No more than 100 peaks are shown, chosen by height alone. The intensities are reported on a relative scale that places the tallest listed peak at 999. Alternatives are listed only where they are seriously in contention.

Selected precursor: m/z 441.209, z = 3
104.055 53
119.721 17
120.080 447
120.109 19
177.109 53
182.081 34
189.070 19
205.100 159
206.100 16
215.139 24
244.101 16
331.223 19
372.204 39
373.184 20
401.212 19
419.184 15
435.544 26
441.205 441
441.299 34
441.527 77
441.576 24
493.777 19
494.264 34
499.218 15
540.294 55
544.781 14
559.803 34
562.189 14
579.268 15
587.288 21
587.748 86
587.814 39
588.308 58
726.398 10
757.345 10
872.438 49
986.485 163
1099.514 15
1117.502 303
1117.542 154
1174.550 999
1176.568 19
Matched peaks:
104.055	Imm-M
120.080	Imm-F
189.070	int. GM
205.100	b(2)
331.223	y(2)
372.204	y(5)(2+)
373.184	y(8)(3+)
435.544	precursor-NH3(3+)
540.294	y(4)-NH3
579.268	y(9)-NH3(2+)
872.438	y(6)
986.485	y(7)
1099.514	y(8)-H2O
1117.542	y(8)
1174.550	y(9)
Best candidate: FGMNEWPERR (secure, 99%)
Theoretical neutral mass: 1320.6033 Da | Intensity explained: 60% | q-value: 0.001 | Neutral mass: 1320.605 Da | Order not shown by the fragments: W6-E8

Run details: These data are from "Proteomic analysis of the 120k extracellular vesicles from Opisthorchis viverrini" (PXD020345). Sample species: Opisthorchis viverrini. The study characterises the proteome of purified 120k extracellular vesicles secreted by adult Opisthorchis viverrini liver flukes. The vesicles were split by sequential extraction into surface peptides released by trypsin shaving, intravesicular cargo proteins and membrane proteins. Cargo and membrane proteins were each run on a gel and cut into five slices. Conditions of this sample: material: 120k extracellular vesicles from adult worm excretory/secretory products; medium: RPMI 1640 with 1% glucose; extract: surface peptides (trypsin shaving). The proteins had been digested by trypsin. The mass spectrometer used for acquisition was TripleTOF 6600.